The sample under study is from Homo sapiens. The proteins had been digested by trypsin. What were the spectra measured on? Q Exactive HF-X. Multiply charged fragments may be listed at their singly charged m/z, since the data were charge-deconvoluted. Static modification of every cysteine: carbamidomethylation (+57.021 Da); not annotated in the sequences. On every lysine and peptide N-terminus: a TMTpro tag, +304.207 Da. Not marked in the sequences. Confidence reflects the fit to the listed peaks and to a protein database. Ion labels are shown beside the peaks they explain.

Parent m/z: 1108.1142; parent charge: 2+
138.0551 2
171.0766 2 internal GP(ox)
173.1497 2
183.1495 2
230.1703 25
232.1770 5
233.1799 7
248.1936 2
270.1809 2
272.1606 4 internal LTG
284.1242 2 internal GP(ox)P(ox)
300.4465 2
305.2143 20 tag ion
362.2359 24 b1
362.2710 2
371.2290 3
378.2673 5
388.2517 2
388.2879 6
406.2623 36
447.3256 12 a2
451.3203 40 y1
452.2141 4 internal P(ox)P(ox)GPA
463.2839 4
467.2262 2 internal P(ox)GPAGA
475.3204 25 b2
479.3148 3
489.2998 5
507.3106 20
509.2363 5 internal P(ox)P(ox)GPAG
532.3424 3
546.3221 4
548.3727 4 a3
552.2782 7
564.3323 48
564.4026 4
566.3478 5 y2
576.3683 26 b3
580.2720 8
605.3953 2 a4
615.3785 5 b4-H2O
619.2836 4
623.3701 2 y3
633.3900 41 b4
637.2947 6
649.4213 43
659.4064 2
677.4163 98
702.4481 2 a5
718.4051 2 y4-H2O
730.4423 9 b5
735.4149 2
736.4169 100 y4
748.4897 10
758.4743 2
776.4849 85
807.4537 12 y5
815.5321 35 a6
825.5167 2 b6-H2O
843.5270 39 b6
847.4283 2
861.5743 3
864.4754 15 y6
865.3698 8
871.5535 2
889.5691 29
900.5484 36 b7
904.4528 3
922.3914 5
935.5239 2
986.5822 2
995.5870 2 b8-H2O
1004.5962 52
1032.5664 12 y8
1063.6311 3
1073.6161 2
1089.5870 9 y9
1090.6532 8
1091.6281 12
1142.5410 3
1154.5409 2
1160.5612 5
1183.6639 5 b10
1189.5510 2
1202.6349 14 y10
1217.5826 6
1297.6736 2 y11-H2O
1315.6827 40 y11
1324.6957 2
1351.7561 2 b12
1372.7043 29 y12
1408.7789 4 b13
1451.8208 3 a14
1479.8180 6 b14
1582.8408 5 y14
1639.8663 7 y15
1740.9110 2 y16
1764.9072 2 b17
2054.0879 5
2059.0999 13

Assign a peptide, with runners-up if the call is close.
{"GLTGPIGP(ox)P(ox)GPAGAP(ox)GDK": "very likely"}

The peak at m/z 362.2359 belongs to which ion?
m/z 362.2359 corresponds to b1, i.e. the first residue (G), charge 1+.